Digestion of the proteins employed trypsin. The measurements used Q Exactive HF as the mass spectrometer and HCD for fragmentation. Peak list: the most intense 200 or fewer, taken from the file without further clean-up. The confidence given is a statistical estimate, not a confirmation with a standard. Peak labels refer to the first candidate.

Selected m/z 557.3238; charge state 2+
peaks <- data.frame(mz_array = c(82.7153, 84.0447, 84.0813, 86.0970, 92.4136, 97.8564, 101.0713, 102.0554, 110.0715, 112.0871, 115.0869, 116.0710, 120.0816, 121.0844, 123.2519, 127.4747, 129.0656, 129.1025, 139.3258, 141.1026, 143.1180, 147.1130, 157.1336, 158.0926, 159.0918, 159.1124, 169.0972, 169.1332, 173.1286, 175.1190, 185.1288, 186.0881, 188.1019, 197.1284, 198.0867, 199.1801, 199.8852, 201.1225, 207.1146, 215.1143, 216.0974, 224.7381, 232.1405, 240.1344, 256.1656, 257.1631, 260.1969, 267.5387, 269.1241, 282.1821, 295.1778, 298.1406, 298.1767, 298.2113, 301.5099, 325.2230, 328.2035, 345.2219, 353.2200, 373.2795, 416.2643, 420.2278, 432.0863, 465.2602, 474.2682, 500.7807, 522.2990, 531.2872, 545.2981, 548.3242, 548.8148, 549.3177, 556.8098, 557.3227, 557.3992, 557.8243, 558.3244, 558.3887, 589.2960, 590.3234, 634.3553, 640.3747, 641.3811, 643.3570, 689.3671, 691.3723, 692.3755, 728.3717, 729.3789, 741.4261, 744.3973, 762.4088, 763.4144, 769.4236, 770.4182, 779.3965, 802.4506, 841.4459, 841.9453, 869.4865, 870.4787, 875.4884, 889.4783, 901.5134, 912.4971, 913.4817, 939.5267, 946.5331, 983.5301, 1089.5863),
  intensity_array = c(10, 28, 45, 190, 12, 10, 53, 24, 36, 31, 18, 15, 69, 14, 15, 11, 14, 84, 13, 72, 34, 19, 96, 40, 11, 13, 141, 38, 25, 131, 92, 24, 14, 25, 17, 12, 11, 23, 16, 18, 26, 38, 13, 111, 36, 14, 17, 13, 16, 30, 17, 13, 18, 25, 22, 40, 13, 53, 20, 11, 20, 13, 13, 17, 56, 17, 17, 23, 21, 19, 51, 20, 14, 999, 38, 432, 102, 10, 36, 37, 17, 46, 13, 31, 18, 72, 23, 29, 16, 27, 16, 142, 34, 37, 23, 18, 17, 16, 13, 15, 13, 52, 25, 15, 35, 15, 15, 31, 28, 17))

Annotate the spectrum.
y1 = 175.1190, y2 = 232.1405, y3 = 345.2219, y4 = 474.2682, y5 = 589.2960, y8++ = 465.2602, y9++ = 500.7807, b2 = 185.1288, b3 = 256.1656, b6 = 640.3747, b7 = 769.4236, b9 = 939.5267, y1-NH3 = 158.0926, y2-NH3 = 215.1143, y6-NH3 = 728.3717, y7-NH3 = 841.4459, y8-NH3 = 912.4971, y9-NH3 = 983.5301, a2 = 157.1336, a7 = 741.4261, p-NH3++ = 548.8148, p++ = 557.3227, E-H2O immonium = 84.0447, L/I immonium = 86.0970, E immonium = 102.0554, R-NH3 immonium = 112.0871, p-NH3++ isotope = 549.3177, p++ isotope = 557.8243, p++ 2nd isotope = 558.3244, b6 isotope = 641.3811, y6-NH3 isotope = 729.3789

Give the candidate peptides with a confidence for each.
LAALRDELGR 99%

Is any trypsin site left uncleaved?
It contains 1, located after R5.

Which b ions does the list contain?
b2, b3, b6, b7 and b9.

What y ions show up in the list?
y1, y2, y3, y4, y5, y8 and y9.

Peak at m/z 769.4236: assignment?
Ion b7 is the peak at m/z 769.4236: the first 7 residues (LAALRDE), charge 1+.